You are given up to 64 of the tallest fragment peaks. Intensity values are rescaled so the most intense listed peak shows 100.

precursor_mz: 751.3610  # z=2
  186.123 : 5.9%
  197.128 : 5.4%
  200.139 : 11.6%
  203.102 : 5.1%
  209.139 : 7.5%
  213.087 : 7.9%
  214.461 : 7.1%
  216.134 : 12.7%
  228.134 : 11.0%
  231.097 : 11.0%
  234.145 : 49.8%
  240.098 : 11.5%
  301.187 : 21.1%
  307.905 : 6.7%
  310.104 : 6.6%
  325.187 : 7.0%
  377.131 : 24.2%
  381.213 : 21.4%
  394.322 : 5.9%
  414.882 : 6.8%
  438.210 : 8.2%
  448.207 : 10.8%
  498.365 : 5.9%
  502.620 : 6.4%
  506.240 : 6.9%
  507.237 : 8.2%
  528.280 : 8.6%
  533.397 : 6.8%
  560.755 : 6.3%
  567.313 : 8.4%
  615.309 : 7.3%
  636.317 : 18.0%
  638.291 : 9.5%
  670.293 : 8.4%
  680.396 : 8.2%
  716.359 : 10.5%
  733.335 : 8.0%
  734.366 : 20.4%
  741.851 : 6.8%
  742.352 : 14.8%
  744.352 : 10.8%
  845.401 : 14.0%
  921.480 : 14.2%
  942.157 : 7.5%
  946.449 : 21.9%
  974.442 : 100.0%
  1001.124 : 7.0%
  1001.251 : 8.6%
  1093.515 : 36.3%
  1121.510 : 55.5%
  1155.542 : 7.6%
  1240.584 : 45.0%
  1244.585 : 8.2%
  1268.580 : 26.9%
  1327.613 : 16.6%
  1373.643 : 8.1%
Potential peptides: {"TEVRETEEFFSK": "99%"}
Mods: none | Formula: C66H100N16O24 | Share of listed intensity explained: 57% | Backbone bonds with an ion: 7 of 11 | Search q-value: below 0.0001 | Neutral mass: 1500.707 Da | Residues the ladder does not order: T1-E2, V3-E5, S11-K12
What each peak is:
  186.123 : 5.9% (?)
  197.128 : 5.4% (?)
  200.139 : 11.6% (?)
  203.102 : 5.1% (a2)
  209.139 : 7.5% (?)
  213.087 : 7.9% (b2-H2O)
  214.461 : 7.1% (?)
  216.134 : 12.7% (y2-H2O)
  228.134 : 11.0% (?)
  231.097 : 11.0% (b2)
  234.145 : 49.8% (y2)
  240.098 : 11.5% (?)
  301.187 : 21.1% (?)
  307.905 : 6.7% (?)
  310.104 : 6.6% (?)
  325.187 : 7.0% (?)
  377.131 : 24.2% (?)
  381.213 : 21.4% (y3)
  394.322 : 5.9% (?)
  414.882 : 6.8% (?)
  438.210 : 8.2% (?)
  448.207 : 10.8% (?)
  498.365 : 5.9% (?)
  502.620 : 6.4% (?)
  506.240 : 6.9% (?)
  507.237 : 8.2% (?)
  528.280 : 8.6% (y4)
  533.397 : 6.8% (?)
  560.755 : 6.3% (?)
  567.313 : 8.4% (?)
  615.309 : 7.3% (b5)
  636.317 : 18.0% (y10 2+)
  638.291 : 9.5% (?)
  670.293 : 8.4% (?)
  680.396 : 8.2% (?)
  716.359 : 10.5% (b6)
  733.335 : 8.0% (?)
  734.366 : 20.4% (?)
  741.851 : 6.8% (?)
  742.352 : 14.8% (precursor-H2O 2+)
  744.352 : 10.8% (?)
  845.401 : 14.0% (b7)
  921.480 : 14.2% (?)
  942.157 : 7.5% (?)
  946.449 : 21.9% (a8)
  974.442 : 100.0% (b8)
  1001.124 : 7.0% (?)
  1001.251 : 8.6% (?)
  1093.515 : 36.3% (a9)
  1121.510 : 55.5% (b9)
  1155.542 : 7.6% (?)
  1240.584 : 45.0% (a10)
  1244.585 : 8.2% (?)
  1268.580 : 26.9% (b10)
  1327.613 : 16.6% (?)
  1373.643 : 8.1% (?)

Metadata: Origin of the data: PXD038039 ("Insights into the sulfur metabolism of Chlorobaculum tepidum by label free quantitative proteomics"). The biological material was derived from Chlorobaculum tepidum TLS. Conditions of this sample: material: whole cell lysate; time: 40 hours post incubation. The protease here was trypsin. Note that fragmentation was by HCD.